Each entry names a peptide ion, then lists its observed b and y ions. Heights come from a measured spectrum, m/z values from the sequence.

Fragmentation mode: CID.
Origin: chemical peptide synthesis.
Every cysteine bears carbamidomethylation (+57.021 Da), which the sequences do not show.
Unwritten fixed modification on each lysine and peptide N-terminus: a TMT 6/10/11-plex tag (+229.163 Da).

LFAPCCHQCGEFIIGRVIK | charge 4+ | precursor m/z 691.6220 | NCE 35
1174.787 10 = y8 | 1137.579 20 = y17++ | 1115.533 50 = b7 | 1102.060 10 = y16++ | 1088.526 10 = b16++ |
1053.534 30 = y15++ | 1010.476 10 = b15++ | 981.965 30 = b14++ | 978.474 180 = b6 | 973.519 90 = y14++ |
925.423 130 = b13++ | 914.635 30 = y6 | 893.503 200 = y13++ | 868.881 260 = b12++ | 824.974 729 = y12++ |
818.443 160 = b5 | 807.745 60 = y18+++ | 801.551 50 = y5 | 796.737 100 = b18+++ | 795.347 150 = b11++ |
760.945 999 = y11++ | 759.043 150 = b17+++ | 744.529 10 = y4 | 735.043 310 = y16+++ | 730.825 20 = b10++ |
726.020 110 = b16+++ | 702.315 50 = b9++ | 680.929 320 = y10++ | 658.413 40 = b4 | 652.419 100 = y9++ |
649.348 90 = y14+++ | 622.299 390 = b8++ | 596.005 280 = y13+++ | 588.428 240 = y3 | 587.897 150 = y8++ |
561.360 370 = b3 | 558.270 180 = b7++ | 550.318 30 = y12+++ | 514.363 60 = y7++ | 507.632 10 = y11+++ |
490.323 110 = b2 | 489.360 100 = y2 | 457.821 50 = y6++ | 454.289 20 = y10+++ | 401.279 50 = y5++ |
376.276 140 = y1 | 372.768 20 = y4++ | 343.254 60 = b1

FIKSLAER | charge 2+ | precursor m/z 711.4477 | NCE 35
1247.776 999 = b7 | 1118.734 210 = b6 | 1047.697 170 = b5 | 1045.657 360 = y7 | 934.613 160 = b4 |
932.573 370 = y6 | 847.581 250 = b3 | 624.392 919 = b7++ | 575.315 240 = y5 | 559.871 609 = b6++ |
524.352 390 = b5++ | 523.332 160 = y7++ | 490.323 180 = b2 | 488.283 410 = y4 | 467.810 180 = b4++ |
466.790 80 = y6++ | 377.239 330 = b1 | 375.199 80 = y3 | 304.162 50 = y2 | 288.161 30 = y5++

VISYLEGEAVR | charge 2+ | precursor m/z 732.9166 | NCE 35
1290.714 160 = b10 | 1191.646 220 = b9 | 1136.595 999 = y10 | 1120.609 290 = b8 | 1023.511 599 = y9 |
991.566 90 = b7 | 936.479 180 = y8 | 934.545 589 = b6 | 805.502 270 = b5 | 773.415 130 = y7 |
692.418 190 = b4 | 660.331 120 = y6 | 531.289 470 = y5 | 529.355 140 = b3 | 474.267 20 = y4 |
442.323 310 = b2 | 345.224 170 = y3 | 329.239 480 = b1

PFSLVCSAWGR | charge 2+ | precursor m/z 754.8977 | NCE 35
1334.677 240 = b10 | 1277.655 140 = b9 | 1182.572 260 = y10 | 1091.576 549 = b8 | 1035.504 739 = y9 |
1020.539 270 = b7 | 948.472 470 = y8 | 933.507 300 = b6 | 835.388 609 = y7 | 773.476 599 = b5 |
736.320 999 = y6 | 674.407 729 = b4 | 591.790 60 = y10++ | 576.289 250 = y5 | 561.323 539 = b3 |
518.256 10 = y9++ | 489.257 200 = y4 | 474.291 360 = b2 | 418.220 110 = y3 | 368.663 40 = y6++ |
327.223 50 = b1

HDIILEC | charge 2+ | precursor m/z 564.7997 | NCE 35
950.551 734 = b6 | 821.508 999 = b5 | 708.424 746 = b4 | 647.343 25 = y5 | 595.340 240 = b3 |
534.259 266 = y4 | 482.256 51 = b2 | 475.779 911 = b6++ | 421.175 354 = y3 | 411.258 190 = b5++ |
367.229 25 = b1 | 354.716 101 = b4++ | 308.091 266 = y2 | 179.048 253 = y1

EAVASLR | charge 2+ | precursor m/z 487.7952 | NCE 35
800.472 470 = b6 | 687.387 999 = b5 | 616.378 689 = y6 | 600.355 649 = b4 | 545.341 170 = y5 |
529.318 490 = b3 | 446.272 569 = y4 | 430.250 430 = b2 | 375.235 100 = y3 | 359.213 589 = b1 |
308.692 20 = y6++ | 288.203 180 = y2 | 273.174 50 = y5++ | 223.640 40 = y4++ | 175.119 579 = y1

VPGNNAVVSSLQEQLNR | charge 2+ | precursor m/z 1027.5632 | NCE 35
1880.007 20 = b16 | 1765.965 20 = b15 | 1725.888 999 = y16 | 1652.880 30 = b14 | 1628.835 10 = y15 |
1571.814 10 = y14 | 1524.822 50 = b13 | 1457.771 70 = y13 | 1395.779 50 = b12 | 1343.728 70 = y12 |
1272.691 170 = y11 | 1267.721 40 = b11 | 1173.622 460 = y10 | 1154.637 20 = b10 | 1074.554 400 = y9 |
1067.605 50 = b9 | 980.573 180 = b8 | 900.490 50 = y7 | 881.504 160 = b7 | 863.448 769 = y16++ |
814.921 10 = y15++ | 787.406 130 = y6 | 782.436 60 = b6 | 711.399 60 = b5 | 672.367 20 = y12++ |
659.347 50 = y5 | 597.356 30 = b4 | 587.315 10 = y10++ | 530.305 90 = y4 | 426.291 30 = b2 |
402.246 30 = y3 | 329.239 310 = b1

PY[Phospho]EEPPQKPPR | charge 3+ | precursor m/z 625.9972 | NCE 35
1150.502 10 = b7 | 1048.646 40 = y7 | 951.594 20 = y6 | 925.391 10 = b5 | 854.541 10 = y5 |
851.436 340 = b10++ | 828.338 599 = b4 | 802.910 30 = b9++ | 775.384 30 = y10++ | 754.384 270 = b8++ |
726.482 20 = y4 | 699.295 90 = b3 | 653.869 10 = y9++ | 589.348 60 = y8++ | 570.253 30 = b2 |
524.827 999 = y7++ | 476.301 80 = y6++ | 427.774 10 = y5++ | 369.224 100 = y3 | 363.745 40 = y4++

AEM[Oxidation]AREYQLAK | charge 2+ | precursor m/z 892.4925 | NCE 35
1483.778 10 = y10 | 1408.709 200 = b10 | 1354.735 30 = y9 | 1337.672 90 = b9 | 1224.588 50 = b8 |
1207.700 30 = y8 | 1136.662 10 = y7 | 1096.529 30 = b7 | 980.561 60 = y6 | 933.466 50 = b6 |
851.519 999 = y5 | 804.424 30 = b5 | 742.392 30 = y10++ | 704.858 50 = b10++ | 688.456 70 = y4 |
677.871 220 = y9++ | 669.340 40 = b9++ | 612.798 50 = b8++ | 604.353 50 = y8++ | 577.285 20 = b3 |
560.397 90 = y3 | 447.313 120 = y2 | 430.250 40 = b2 | 376.276 190 = y1 | 301.207 20 = b1

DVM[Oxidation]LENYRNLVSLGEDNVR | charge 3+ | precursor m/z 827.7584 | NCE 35
1047.522 999 = b16++ | 988.506 333 = y9 | 889.437 666 = y8 | 796.919 333 = b11++ | 690.843 333 = b9++ |
689.321 333 = y6 | 503.257 333 = y4 | 388.230 999 = y3

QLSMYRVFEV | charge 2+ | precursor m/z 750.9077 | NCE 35
1254.687 40 = b8 | 1143.587 370 = y9 | 1107.618 40 = b7 | 1030.503 320 = y8 | 1008.550 30 = b6 |
943.471 90 = y7 | 852.449 100 = b5 | 812.430 70 = y6 | 692.368 999 = b9++ | 689.385 240 = b4 |
649.367 50 = y5 | 627.847 230 = b8++ | 558.345 110 = b3 | 554.313 120 = b7++ | 504.779 380 = b6++ |
493.266 10 = y4 | 472.239 110 = y7++ | 471.313 200 = b2 | 394.197 20 = y3 | 358.229 330 = b1 |
247.129 30 = y2

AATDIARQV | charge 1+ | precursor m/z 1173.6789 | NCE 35
1056.600 210 = b8 | 928.541 390 = b7 | 873.479 40 = y8 | 802.442 20 = y7 | 772.440 210 = b6 |
701.403 260 = b5 | 588.319 490 = b4 | 586.367 999 = y5 | 473.292 70 = b3 | 402.246 20 = y3 |
372.244 30 = b2

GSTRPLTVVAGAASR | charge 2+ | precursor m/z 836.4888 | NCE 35
1497.859 229 = b14 | 1410.827 60 = b13 | 1339.790 84 = b12 | 1268.752 48 = b11 | 1211.731 84 = b10 |
1140.694 84 = b9 | 1041.605 999 = y11 | 944.552 24 = y10 | 942.557 24 = b7 | 749.433 313 = b14++ |
730.421 72 = y8 | 728.425 24 = b5 | 705.917 445 = b13++ | 693.397 36 = y14++ | 670.398 518 = b12++ |
649.881 72 = y13++ | 634.880 301 = b11++ | 631.352 301 = y7 | 606.369 108 = b10++ | 599.357 36 = y12++ |
570.851 96 = b9++ | 532.284 48 = y6 | 521.316 48 = b8++ | 475.271 48 = b3 | 471.782 24 = b7++ |
461.247 48 = y5 | 374.224 48 = b2 | 333.188 12 = y3 | 287.192 36 = b1

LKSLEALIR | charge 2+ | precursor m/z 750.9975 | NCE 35
1326.876 460 = b8 | 1213.792 230 = b7 | 1158.741 160 = y8 | 1100.708 120 = b6 | 1029.671 659 = b5 |
900.628 80 = b4 | 801.483 170 = y7 | 787.544 60 = b3 | 714.451 60 = y6 | 700.512 170 = b2 |
663.942 619 = b8++ | 607.400 999 = b7++ | 601.367 50 = y5 | 579.874 120 = y8++ | 550.858 589 = b6++ |
515.339 220 = b5++ | 472.324 709 = y4 | 450.818 30 = b4++ | 401.287 30 = y3 | 343.254 80 = b1 |
288.203 20 = y2